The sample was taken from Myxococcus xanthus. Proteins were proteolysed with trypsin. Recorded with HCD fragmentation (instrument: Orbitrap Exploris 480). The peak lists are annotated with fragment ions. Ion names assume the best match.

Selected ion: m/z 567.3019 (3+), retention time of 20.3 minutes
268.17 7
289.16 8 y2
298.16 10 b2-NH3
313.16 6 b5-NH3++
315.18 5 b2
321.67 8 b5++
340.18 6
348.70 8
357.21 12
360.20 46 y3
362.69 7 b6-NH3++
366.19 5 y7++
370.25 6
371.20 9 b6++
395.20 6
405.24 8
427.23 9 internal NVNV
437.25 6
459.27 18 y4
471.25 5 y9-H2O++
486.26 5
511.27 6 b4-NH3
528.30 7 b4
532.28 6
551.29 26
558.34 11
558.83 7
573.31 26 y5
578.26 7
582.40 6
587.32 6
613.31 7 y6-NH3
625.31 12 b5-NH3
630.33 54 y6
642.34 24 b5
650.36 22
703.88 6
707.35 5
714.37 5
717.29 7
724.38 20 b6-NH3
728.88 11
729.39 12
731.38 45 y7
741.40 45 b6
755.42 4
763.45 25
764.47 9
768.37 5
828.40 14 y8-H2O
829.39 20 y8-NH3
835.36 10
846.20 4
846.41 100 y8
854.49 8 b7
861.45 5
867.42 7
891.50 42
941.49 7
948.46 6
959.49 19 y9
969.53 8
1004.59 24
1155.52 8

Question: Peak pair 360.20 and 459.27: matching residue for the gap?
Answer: The spacing of 99.07 matches valine (V), whose residue mass is 99.07.

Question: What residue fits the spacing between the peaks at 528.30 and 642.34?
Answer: Gap 114.04: asparagine (N), residue mass 114.04.

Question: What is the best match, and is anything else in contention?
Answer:
1. WKNVNVLDTGNVANR - 0.99
Likely interfering peptide: KLQLVGVGYR (2+), giving b3 370.25, y3 395.20, y5 551.29, b5 582.40, y6 650.36, y7 763.45, y8 891.50, y9 1004.59